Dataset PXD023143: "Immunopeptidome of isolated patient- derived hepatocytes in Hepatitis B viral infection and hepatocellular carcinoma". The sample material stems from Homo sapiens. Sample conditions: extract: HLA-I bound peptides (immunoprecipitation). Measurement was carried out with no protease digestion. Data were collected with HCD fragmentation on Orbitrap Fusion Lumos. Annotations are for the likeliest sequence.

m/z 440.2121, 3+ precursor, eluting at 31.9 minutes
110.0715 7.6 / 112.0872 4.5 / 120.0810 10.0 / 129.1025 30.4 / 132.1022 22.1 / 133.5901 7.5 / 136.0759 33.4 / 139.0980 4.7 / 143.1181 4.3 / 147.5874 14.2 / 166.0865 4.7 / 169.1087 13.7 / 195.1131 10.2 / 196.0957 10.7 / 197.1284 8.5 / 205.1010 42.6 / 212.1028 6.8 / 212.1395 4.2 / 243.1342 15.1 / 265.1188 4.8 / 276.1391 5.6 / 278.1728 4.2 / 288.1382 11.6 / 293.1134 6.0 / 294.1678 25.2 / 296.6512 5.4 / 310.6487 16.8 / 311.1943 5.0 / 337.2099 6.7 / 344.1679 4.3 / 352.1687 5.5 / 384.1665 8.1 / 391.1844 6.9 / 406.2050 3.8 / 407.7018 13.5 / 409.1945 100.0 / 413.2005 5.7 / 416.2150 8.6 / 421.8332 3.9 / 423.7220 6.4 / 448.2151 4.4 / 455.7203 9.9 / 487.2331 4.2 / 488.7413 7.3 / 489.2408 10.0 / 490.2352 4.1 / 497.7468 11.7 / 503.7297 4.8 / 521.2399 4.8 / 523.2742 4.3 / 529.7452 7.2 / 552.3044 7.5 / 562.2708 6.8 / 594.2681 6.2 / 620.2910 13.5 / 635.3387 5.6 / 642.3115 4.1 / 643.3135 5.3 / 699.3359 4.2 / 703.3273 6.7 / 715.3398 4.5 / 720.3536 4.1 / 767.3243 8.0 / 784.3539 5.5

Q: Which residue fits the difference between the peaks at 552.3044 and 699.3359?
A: The two peaks differ by 147.0315; this matches methionine (M) with oxidation, residue mass 147.0354.

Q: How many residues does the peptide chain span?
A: It has 10 residues.

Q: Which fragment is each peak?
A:
110.0715  Imm-H
112.0872  Imm-R-NH3
132.1022  y1
136.0759  Imm-Y
147.5874  b2++
196.0957  b3-H2O++
205.1010  b3++
212.1028  PN internal
243.1342  y2-H2O
265.1188  YE-CO internal
276.1391  M[Oxidation]K internal
293.1134  YE internal
294.1678  b2
310.6487  b5++
384.1665  b6++
391.1844  b3-H2O
409.1945  b3
423.7220  y7-CH4SO++
448.2151  b7++
455.7203  y7++
487.2331  PNM[Oxidation]K internal
529.7452  b8++
552.3044  y4
594.2681  b9++
620.2910  b5
635.3387  y5-CH4SO
699.3359  y5
703.3273  b6-CH4SO
767.3243  b6

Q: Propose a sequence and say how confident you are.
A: RHDPNM[Oxidation]KYEL
Confidence: secure

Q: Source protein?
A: Pre-mRNA-processing-splicing factor 8 (PRPF8, Q6P2Q9), residues 2287 to 2296.

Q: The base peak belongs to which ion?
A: m/z 409.1945, ion b3, the first 3 residues (RHD), charge 1+.

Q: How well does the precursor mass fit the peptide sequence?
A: +0.7 ppm, based on a calculated m/z of 440.2118.